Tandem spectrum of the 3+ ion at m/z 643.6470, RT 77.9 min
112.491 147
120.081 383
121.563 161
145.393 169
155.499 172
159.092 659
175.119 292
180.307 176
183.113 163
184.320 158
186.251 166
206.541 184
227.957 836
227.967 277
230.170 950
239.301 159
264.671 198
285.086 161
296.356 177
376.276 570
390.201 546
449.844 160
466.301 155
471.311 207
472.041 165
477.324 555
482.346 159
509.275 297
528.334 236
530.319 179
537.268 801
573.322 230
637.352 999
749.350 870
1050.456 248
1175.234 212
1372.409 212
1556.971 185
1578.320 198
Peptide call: [+229.1629]-C[+57.0215]FPDWDEIC[+57.0215]TK[+229.1629] (confidence 99%)
PTMs: a TMT 6/10/11-plex tag on the N-terminus, carbamidomethylation on C1, carbamidomethylation on C9 and a TMT 6/10/11-plex tag on K11
Calculated mass: 1927.9214 Da
Explained intensity: 54%
Bonds covered: 7 of 10
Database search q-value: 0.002
Observed mass: 1927.919 Da
Stretches of unproven order: P3-D4, W5-D6, E7-I8
Fragment matches:
376.28,y1
477.32,y2
637.35,y3
390.20,b1
537.27,b2
749.35,b4
1050.46,b6
509.28,a2
120.08,imm(F)
159.09,imm(W)
230.17,whole tag

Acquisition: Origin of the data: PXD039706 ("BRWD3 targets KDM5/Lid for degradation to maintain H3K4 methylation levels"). The material is from Drosophila melanogaster. Experimental condition: material: embryos; time: 18-24 h after egg laying; extract: anti-HA immunoprecipitation; mixed conditions: BRWD3-HA IP and Oregon-R control IP, 3 replicates each. Proteolytic enzyme: trypsin. The mass spectrometer used was Orbitrap Fusion, with HCD as the fragmentation method.